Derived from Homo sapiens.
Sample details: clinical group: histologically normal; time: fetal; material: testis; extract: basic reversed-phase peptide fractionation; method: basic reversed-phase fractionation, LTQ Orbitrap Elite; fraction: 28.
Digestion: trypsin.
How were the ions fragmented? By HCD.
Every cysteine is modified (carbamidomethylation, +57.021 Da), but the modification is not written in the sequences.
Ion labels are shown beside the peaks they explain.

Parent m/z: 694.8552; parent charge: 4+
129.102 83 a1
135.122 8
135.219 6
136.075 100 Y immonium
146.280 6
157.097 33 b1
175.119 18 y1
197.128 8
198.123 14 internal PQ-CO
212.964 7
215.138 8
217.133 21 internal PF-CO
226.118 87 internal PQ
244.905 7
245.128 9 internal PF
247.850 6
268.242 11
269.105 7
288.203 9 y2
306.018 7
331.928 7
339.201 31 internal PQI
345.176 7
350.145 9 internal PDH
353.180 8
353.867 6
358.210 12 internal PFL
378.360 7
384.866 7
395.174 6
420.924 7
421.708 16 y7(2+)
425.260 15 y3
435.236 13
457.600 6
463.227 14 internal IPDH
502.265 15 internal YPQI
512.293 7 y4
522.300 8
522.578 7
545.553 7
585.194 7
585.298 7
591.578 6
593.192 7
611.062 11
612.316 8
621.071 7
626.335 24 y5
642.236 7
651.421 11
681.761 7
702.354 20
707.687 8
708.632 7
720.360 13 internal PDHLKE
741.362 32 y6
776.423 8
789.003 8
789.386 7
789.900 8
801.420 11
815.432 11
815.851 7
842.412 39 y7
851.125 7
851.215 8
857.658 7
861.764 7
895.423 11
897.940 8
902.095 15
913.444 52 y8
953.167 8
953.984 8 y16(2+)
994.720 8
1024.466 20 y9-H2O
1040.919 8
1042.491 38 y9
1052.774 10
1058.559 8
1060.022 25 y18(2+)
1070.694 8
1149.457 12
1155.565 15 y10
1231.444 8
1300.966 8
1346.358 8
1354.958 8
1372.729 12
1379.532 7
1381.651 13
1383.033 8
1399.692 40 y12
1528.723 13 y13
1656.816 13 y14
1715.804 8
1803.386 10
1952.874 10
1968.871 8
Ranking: {"[+43.0058]-IYPQIPDHLKEPFLEATDNSHLR": "confident"}
Chemical formula: C125H190N34O38 | Monoisotopic mass: 2775.3980 Da | Precursor error: -2.3 ppm | Share of listed intensity explained: 59% | Bond coverage: 16 of 22 | Protein match: Squalene monooxygenase (SQLE, Q14534) | Residues whose order the peaks leave open: Y2-I5, P6-D7, H8-L9, P12-F13